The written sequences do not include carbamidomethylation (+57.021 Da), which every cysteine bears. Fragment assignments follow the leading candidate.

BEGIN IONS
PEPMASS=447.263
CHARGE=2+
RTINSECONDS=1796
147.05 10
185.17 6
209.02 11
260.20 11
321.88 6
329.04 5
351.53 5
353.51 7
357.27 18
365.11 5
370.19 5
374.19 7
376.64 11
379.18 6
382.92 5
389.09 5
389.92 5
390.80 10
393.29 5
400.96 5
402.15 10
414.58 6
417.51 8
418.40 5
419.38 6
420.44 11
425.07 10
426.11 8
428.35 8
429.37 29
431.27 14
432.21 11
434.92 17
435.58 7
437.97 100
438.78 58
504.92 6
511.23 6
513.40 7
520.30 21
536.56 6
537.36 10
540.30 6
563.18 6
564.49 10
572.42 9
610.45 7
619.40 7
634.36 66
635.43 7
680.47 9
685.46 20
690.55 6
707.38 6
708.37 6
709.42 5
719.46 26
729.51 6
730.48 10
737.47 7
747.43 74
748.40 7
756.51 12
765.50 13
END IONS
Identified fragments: y1+ +K at 147.05, y2+ +L at 260.20, y4+ +YN at 537.36, y6+ +SI at 737.47, b3+ +RSI at 357.27, b4+ +Y at 520.30, b5+ +N at 634.36, b6+ +L at 747.43, b6-H2O+ at 729.51, b6-NH3+ at 730.48, y6-H2O+ or a6+ at 719.46, precursor-H2O++ at 437.97, b5+ isotope at 635.43, b6+ isotope at 748.40
Likeliest peptide: RSIYNLK (75%)
Precursor neutral mass: 892.511 Da

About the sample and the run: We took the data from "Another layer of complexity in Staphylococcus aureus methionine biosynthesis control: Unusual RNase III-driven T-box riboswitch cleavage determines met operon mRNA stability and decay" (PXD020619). Organism of origin: Staphylococcus aureus subsp. aureus str. Newman. Proteins were cut into peptides with trypsin. For these spectra the fragmentation method was CID. The fragment scans are low resolution (about ±0.5 m/z).